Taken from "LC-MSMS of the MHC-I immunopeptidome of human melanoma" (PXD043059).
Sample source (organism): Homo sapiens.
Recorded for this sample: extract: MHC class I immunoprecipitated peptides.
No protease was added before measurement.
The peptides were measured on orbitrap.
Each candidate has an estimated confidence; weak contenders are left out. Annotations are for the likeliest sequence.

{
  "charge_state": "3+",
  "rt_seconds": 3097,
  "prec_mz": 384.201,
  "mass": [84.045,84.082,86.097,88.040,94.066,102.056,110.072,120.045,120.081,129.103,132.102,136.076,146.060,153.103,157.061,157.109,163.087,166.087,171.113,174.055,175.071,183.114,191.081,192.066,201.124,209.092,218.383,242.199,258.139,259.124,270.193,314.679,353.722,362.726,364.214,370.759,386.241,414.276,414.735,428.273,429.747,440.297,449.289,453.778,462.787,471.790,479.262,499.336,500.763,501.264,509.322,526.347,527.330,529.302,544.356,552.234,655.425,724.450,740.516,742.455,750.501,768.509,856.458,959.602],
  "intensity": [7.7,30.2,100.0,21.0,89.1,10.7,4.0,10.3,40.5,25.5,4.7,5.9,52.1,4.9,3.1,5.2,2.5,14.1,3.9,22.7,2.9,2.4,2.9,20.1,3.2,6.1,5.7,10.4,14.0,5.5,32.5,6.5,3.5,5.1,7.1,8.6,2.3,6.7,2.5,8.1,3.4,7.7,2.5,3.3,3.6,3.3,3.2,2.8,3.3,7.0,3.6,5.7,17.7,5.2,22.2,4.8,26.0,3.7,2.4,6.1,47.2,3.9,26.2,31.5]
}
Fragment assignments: [(166.087, "y1 +F"), (157.109, "b2++ +RR"), (258.139, "b4++ +SD"), (314.679, "b5++ +L"), (364.214, "b6++ +V"), (856.458, "b7 +E"), (84.045, "imm(E-H2O)"), (86.097, "imm(L/I)"), (88.040, "imm(D)"), (102.056, "imm(E)"), (120.081, "imm(F)")]
First choice: RRSDLVEEF
Match probability: 0.98
Other possibilities: -
PTMs: none
Monoisotopic mass: 1149.5778 Da
Share of listed intensity explained: 29%
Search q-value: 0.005
Source protein: [F-actin]-monooxygenase MICAL3 (MICAL3, Q7RTP6)
Location: 1319-1327
Observed mass: 1149.581 Da